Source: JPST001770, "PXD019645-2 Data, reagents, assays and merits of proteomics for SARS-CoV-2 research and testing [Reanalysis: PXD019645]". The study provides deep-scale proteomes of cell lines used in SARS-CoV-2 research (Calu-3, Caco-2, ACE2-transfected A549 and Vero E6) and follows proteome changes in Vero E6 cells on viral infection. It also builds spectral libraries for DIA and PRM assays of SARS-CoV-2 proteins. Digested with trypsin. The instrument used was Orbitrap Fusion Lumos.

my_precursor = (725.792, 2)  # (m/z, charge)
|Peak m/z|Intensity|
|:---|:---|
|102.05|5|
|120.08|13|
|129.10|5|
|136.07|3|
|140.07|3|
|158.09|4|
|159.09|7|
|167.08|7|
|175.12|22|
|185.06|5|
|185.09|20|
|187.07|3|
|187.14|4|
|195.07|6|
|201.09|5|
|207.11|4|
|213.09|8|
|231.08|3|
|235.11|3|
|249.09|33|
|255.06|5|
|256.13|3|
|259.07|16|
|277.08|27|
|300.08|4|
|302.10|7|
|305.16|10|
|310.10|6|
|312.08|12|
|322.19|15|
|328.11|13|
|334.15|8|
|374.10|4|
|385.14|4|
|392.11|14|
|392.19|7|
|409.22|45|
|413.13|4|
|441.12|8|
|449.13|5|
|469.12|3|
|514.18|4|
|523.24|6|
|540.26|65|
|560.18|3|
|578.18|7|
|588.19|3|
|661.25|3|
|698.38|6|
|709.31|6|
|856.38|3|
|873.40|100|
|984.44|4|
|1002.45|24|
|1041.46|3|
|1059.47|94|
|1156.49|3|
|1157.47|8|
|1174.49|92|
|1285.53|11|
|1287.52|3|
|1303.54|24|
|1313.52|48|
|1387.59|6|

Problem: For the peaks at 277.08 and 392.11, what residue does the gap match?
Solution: Gap 115.03: aspartate (D), residue mass 115.03.

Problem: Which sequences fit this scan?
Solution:
1. M(+15.99)EDGEFWMSFR (0.99)

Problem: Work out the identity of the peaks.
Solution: 175.12 = y1, 322.19 = y2, 409.22 = y3, 540.26 = y4, 873.40 = y6, 1002.45 = y7, 1059.47 = y8, 1174.49 = y9, 1303.54 = y10, 277.08 = b2, 392.11 = b3, 449.13 = b4, 578.18 = b5, 158.09 = y1-NH3, 305.16 = y2-NH3, 392.19 = y3-NH3, 523.24 = y4-NH3, 709.31 = y5-NH3, 856.38 = y6-NH3, 984.44 = y7-H2O, 1041.46 = y8-H2O, 1156.49 = y9-H2O, 1157.47 = y9-NH3, 1285.53 = y10-H2O, 213.09 = b2-CH4SO, 259.07 = b2-H2O, 328.11 = b3-CH4SO, 374.10 = b3-H2O, 385.14 = b4-CH4SO, 514.18 = b5-CH4SO, 661.25 = b6-CH4SO, 249.09 = a2, 187.07 = internal GE, 207.11 = internal SF-CO, 235.11 = internal SF, 302.10 = internal EDG, 334.15 = internal FW, 102.05 = Imm-E, 120.08 = Imm-F, 159.09 = Imm-W

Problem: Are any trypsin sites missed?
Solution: No, none.

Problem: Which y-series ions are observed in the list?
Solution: y1, y2, y3, y4, y6, y7, y8, y9 and y10.